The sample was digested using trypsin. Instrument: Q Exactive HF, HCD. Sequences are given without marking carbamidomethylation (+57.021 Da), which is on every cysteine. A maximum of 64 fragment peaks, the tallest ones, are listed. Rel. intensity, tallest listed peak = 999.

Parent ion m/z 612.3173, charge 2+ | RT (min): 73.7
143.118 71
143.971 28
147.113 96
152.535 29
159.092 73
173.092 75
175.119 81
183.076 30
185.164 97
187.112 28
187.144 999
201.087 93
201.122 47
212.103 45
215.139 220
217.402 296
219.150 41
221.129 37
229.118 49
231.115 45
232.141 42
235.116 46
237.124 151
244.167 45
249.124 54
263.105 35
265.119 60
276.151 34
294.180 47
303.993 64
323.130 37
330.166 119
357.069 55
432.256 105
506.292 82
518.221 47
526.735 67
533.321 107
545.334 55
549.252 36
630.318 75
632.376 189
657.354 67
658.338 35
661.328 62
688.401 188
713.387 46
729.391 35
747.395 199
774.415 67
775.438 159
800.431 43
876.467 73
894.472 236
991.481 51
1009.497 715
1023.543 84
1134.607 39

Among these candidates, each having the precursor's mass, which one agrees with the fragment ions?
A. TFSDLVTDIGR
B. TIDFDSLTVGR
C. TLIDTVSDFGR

B, that is, TIDFDSLTVGR.

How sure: 99%
Annotated peaks: 175.119 = y1, 232.141 = y2, 432.256 = y4, 545.334 = y5, 632.376 = y6, 747.395 = y7, 894.472 = y8, 1009.497 = y9, 215.139 = b2, 330.166 = b3, 729.391 = y7-H2O, 876.467 = y8-H2O, 991.481 = y9-H2O, 187.144 = a2, 201.122 = internal SL, 229.118 = internal ID, 263.105 = internal DF